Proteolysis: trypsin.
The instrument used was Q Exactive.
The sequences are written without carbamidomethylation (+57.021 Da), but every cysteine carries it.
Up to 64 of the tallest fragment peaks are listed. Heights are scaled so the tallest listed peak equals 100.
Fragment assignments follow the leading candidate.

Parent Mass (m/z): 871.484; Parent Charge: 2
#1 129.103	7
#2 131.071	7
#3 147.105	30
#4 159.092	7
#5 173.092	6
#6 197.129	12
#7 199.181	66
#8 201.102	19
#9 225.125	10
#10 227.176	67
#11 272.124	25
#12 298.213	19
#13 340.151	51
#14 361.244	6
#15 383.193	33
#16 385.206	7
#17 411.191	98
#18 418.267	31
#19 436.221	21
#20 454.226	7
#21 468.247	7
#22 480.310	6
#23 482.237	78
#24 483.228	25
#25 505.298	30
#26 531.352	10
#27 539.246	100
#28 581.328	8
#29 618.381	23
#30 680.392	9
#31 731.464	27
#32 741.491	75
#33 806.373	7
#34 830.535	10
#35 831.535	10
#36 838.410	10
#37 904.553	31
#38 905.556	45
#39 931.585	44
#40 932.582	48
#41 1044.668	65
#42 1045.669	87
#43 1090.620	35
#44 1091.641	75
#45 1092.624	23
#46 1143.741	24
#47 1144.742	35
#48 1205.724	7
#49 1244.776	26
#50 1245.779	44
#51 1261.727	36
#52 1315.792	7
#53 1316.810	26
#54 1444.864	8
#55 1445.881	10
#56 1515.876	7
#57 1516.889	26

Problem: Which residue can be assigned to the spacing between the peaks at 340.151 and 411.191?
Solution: Subtraction gives 71.040, which matches the residue mass of alanine (A) (71.037).

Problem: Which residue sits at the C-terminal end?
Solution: It is lysine (K).

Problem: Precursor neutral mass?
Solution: It comes to 1740.953 Da, via (m/z − 1.00728) × 2.

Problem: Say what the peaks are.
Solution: 361.244 -> y(3) +TIK | 418.267 -> y(4) +G | 531.352 -> y(5) +I | 741.491 -> y(7) +PL | 904.553 -> y(8) +Y | 1090.620 -> y(9) +W | 225.125 -> b(2) +(-17.03)-QI | 340.151 -> b(3) +D | 411.191 -> b(4) +A | 539.246 -> b(6) +AG | 838.410 -> b(8) +IW | 129.103 -> y(1)-H2O | 197.129 -> a(2) | 383.193 -> a(4) | 159.092 -> Imm-W

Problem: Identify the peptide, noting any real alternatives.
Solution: (-17.03)-QIDAAGIWYPLIGTIK (very strong, 99%)

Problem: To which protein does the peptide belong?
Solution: Putative binding protein BruAb2_1122 (BruAb2_1122, Q576E1), residues 170 to 185.

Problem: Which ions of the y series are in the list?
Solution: y3, y4, y5, y7, y8 and y9.

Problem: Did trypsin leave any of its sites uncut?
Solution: Count: 0.